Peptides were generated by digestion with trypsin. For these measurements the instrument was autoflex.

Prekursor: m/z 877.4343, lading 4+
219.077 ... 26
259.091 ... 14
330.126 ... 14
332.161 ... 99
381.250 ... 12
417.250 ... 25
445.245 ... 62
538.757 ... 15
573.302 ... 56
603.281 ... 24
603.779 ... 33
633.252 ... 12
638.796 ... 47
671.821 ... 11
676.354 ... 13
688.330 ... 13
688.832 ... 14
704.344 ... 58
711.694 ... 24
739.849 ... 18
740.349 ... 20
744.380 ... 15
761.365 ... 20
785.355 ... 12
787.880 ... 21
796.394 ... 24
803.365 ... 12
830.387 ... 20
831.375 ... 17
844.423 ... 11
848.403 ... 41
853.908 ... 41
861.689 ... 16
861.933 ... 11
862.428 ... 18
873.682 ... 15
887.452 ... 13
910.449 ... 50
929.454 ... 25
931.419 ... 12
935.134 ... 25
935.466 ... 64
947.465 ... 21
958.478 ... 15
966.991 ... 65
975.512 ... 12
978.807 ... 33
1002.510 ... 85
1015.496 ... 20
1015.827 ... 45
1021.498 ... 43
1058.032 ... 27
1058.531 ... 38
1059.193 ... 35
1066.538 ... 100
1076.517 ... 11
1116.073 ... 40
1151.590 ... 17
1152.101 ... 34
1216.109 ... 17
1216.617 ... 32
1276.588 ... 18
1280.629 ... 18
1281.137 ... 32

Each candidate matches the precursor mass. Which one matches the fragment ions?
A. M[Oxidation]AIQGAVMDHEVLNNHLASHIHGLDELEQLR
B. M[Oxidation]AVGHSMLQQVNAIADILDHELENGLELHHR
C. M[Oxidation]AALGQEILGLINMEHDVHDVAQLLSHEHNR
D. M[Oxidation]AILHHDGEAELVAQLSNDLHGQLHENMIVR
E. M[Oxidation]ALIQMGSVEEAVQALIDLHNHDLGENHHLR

Select E (M[Oxidation]ALIQMGSVEEAVQALIDLHNHDLGENHHLR).

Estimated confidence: firm
Matched peaks: 1066.54 -> y18²⁺; 332.16 -> b3; 1002.51 -> y17²⁺; 966.99 -> y16²⁺; 935.47 -> y25³⁺+i; 445.25 -> b4; 704.34 -> b6; 573.30 -> b5; 910.45 -> y15²⁺; 1021.50 -> y27³⁺; 853.91 -> y14²⁺; 848.40 -> b8; 1116.07 -> y19²⁺; 1058.53 -> y18-NH3²⁺+i; 1059.19 -> y28³⁺; 1152.10 -> y20²⁺+i; 978.81 -> y26³⁺; 1216.62 -> y21²⁺+i; 1281.14 -> y22²⁺+i; 1058.03 -> y18-NH3²⁺; 219.08 -> b2; 935.13 -> y25³⁺; 417.25 -> a4; 929.45 -> b9-H2O; 796.39 -> y13²⁺; 787.88 -> y13-NH3²⁺; 947.47 -> b9; 740.35 -> y12²⁺+i; 830.39 -> b8-H2O; 761.37 -> b7; 1280.63 -> y22²⁺; 739.85 -> y12²⁺; 862.43 -> y7; 1276.59 -> b12; 1151.59 -> y20²⁺; 1216.11 -> y21²⁺; 831.38 -> b8-NH3; 744.38 -> y19³⁺; 958.48 -> y8-NH3; 330.13 -> int EEA; 259.09 -> int EE; 676.35 -> y5; 975.51 -> y8; 381.25 -> b4-CH4SO; 844.42 -> y7-H2O; 1076.52 -> b10